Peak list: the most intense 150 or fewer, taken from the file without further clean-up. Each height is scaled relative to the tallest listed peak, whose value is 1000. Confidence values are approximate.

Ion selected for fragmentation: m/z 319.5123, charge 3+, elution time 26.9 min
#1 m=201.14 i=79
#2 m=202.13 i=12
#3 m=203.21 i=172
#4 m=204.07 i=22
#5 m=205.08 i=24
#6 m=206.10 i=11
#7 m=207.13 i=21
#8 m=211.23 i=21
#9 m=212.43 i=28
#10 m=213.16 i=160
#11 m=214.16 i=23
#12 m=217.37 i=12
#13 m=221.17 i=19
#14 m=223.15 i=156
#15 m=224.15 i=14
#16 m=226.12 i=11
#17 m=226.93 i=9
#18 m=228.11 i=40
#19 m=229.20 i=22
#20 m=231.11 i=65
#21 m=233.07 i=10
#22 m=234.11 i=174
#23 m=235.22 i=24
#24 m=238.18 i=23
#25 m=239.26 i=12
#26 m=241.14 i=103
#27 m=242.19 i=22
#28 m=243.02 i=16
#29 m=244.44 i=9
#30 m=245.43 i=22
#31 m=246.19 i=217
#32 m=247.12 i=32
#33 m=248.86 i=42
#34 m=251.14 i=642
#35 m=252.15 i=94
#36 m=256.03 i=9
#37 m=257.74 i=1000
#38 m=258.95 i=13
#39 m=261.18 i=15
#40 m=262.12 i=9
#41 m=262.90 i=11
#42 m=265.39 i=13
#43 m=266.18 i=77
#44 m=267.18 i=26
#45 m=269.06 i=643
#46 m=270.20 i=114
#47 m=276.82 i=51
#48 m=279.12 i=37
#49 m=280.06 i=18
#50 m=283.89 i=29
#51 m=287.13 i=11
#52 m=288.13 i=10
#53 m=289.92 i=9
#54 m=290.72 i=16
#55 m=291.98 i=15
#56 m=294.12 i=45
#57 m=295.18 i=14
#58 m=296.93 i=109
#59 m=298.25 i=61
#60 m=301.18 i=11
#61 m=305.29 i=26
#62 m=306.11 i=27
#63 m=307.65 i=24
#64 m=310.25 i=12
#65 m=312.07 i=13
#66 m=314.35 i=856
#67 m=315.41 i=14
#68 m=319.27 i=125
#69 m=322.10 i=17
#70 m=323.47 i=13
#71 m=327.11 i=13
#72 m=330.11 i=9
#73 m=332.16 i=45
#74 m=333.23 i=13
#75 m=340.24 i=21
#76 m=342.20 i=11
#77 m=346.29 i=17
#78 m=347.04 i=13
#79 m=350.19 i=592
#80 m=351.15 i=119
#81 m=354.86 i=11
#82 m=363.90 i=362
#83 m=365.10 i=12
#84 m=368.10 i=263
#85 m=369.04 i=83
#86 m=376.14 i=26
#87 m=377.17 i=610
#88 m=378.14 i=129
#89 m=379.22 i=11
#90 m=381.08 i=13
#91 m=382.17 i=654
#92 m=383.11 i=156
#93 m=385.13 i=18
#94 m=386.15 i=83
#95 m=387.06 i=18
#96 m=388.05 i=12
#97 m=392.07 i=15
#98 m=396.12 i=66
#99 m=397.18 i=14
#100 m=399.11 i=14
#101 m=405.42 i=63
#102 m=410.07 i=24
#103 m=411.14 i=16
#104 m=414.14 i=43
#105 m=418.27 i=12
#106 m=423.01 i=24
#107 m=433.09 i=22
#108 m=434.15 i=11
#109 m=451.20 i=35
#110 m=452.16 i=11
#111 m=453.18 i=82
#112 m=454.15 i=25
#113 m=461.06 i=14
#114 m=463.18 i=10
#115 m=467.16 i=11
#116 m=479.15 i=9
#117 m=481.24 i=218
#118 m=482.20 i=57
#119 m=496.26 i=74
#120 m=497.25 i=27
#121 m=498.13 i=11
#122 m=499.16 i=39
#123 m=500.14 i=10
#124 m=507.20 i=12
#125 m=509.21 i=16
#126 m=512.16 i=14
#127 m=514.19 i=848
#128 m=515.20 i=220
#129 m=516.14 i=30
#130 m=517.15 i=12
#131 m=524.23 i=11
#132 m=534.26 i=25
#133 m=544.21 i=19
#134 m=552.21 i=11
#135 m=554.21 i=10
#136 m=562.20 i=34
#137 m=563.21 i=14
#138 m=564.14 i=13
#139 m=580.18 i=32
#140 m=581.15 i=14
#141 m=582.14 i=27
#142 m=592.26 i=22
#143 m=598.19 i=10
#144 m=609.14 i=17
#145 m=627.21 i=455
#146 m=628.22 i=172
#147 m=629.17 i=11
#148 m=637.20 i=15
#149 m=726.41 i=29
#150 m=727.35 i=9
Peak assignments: y(2) 246.19, y(3) 377.17, y(4) 514.19, y(4)(2+) 257.74, y(5) 627.21, y(5)(2+) 314.35, y(6) 726.41, y(6)(2+) 363.90, b(2) 231.11, b(5) 580.18, b(4)-H2O(2+) or b(2)-H2O 213.16, y(3) isotope 378.14, y(4) isotope 515.20, b(5) isotope 581.15, y(5) isotope 628.22, y(6) isotope 727.35
Candidates, best first:
  ETVLHMVK, probability 99%
Formula: C42H73N11O12S; Theoretical neutral mass: 955.5161 Da; Mass error: -1.1 ppm; Intensity explained: 42%; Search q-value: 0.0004; Source protein: ATP-dependent dethiobiotin synthetase BioD (bioD, P53558); Protein's organism: Bacillus subtilis; Precursor neutral mass: 955.515 Da

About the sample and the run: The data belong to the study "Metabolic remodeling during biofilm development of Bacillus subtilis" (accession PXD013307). Material from Bacillus subtilis subsp. subtilis NCIB 3610 = ATCC 6051 = DSM 10 was analysed. Proteolytic enzyme: trypsin. The data were collected using HCD fragmentation. Fragments were measured at unit resolution, so match them within 0.5 m/z.